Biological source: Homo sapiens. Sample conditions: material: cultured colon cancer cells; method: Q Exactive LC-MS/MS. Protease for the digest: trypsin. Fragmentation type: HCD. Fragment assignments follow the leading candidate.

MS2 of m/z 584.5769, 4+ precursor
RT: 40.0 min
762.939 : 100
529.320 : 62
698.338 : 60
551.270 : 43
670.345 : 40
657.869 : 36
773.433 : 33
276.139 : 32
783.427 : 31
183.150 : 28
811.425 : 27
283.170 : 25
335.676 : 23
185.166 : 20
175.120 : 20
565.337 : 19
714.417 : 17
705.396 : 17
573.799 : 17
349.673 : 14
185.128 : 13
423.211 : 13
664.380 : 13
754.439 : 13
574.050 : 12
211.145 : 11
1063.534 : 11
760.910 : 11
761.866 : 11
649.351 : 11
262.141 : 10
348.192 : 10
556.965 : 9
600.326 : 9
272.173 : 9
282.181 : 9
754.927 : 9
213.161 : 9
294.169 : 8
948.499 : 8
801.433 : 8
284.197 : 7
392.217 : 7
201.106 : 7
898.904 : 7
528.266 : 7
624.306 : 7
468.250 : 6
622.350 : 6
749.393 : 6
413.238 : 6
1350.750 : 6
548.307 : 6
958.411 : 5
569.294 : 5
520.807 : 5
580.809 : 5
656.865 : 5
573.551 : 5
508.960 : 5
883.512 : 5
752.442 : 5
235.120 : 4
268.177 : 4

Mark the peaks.
175.12 y1, 773.43 y6, 529.32 y8^2+, 622.35 y10^2+, 657.87 y11^2+, 714.42 y12^2+, 762.94 y13^2+, 508.96 y13^3+, 294.17 b2, 423.21 b3, 551.27 b4, 276.14 b4^2+, 698.34 b5, 349.67 b5^2+, 811.43 b6, 520.81 y8-17^2+, 649.35 y11-17^2+, 670.35 a5, 783.43 a6, 183.15 int. IP-28, 185.13 int. IA, 211.15 int. IP, 282.18 int. PIA, 468.25 int. PIAAD

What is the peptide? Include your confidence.
RHEQFIPIAADKRPPKFER
Estimated confidence: very strong

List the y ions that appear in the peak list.
y1, y6, y8, y10, y11, y12 and y13.

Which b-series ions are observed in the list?
b2, b3, b4, b5 and b6.